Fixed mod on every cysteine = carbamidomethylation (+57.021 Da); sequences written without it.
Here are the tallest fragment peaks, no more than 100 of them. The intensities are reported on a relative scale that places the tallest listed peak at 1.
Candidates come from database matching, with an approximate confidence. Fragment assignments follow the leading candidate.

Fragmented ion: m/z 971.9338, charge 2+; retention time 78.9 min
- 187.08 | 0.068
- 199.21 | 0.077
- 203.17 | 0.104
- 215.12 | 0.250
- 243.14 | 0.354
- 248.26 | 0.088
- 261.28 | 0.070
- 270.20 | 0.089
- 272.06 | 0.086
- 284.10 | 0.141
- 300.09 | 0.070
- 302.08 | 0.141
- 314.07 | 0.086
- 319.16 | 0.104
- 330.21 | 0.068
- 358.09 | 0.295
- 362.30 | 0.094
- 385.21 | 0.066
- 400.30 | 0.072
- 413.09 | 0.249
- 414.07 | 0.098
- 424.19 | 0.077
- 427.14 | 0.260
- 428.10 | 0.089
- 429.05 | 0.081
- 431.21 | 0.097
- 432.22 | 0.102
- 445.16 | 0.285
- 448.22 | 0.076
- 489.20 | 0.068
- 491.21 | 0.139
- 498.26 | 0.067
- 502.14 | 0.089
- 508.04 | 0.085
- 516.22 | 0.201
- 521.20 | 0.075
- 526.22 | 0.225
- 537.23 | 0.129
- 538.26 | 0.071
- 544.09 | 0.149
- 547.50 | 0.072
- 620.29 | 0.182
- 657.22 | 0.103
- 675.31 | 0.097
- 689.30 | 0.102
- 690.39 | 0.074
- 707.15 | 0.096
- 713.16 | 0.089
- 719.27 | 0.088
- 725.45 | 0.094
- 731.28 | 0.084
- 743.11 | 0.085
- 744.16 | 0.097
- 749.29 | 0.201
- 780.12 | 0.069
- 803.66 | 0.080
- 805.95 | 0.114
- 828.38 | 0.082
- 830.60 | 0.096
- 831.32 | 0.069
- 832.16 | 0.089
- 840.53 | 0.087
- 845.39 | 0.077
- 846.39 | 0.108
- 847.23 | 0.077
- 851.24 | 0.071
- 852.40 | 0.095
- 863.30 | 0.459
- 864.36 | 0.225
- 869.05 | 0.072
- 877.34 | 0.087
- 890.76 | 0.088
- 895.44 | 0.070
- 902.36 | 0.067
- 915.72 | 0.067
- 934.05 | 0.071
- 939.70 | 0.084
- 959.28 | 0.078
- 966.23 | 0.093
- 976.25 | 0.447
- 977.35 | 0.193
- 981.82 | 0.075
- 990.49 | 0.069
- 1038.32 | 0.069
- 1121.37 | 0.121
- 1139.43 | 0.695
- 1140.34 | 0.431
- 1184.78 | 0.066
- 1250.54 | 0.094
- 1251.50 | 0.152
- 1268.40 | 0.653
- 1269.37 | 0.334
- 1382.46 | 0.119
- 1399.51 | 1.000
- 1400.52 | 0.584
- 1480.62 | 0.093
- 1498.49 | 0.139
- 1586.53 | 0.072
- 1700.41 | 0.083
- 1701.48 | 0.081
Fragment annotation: 1399.51 -> y11 | 1139.43 -> y9 | 1268.40 -> y10 | 1400.52 -> y11 isotope | 863.30 -> y7 | 976.25 -> y8 | 1140.34 -> y9 isotope | 243.14 -> b2 | 1269.37 -> y10 isotope | 358.09 -> b3 | 445.16 -> b4 | 427.14 -> b4-H2O | 215.12 -> a2 | 526.22 -> b5-H2O | 864.36 -> y7 isotope | 749.29 -> y6 | 516.22 -> a5 | 977.35 -> y8 isotope | 620.29 -> y5 | 1251.50 -> y10-NH3 | 544.09 -> b5 | 491.21 -> y4 | 1498.49 -> y12 | 657.22 -> b6-H2O | 675.31 -> b6 | 1480.62 -> y12-H2O | 428.10 -> b4-H2O isotope | 731.28 -> y6-H2O | 959.28 -> y8-NH3 | 845.39 -> y7-H2O | 330.21 -> a3 | 489.20 -> y8++
Match: LEDSVMEYLNEEENTK, probability 99%
Share of listed intensity explained: 59%
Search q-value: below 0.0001
Source protein: Cyclic-di-AMP phosphodiesterase (HMPREF0389_01693, E8RK94)
Protein positions: 647-662
Observed mass: 1941.853 Da
Order not fixed by the main ion series: L1-E2, E13-K16

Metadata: This one is from Filifactor alocis. The sample: material: cells; medium: fastidious anaerobe agar; time: 3 days; extract: tryptic digest (PreOmics iST). Proteins were proteolysed with trypsin. Recorded with HCD fragmentation (instrument: Orbitrap Fusion). Fragment m/z values are accurate only to about 0.5.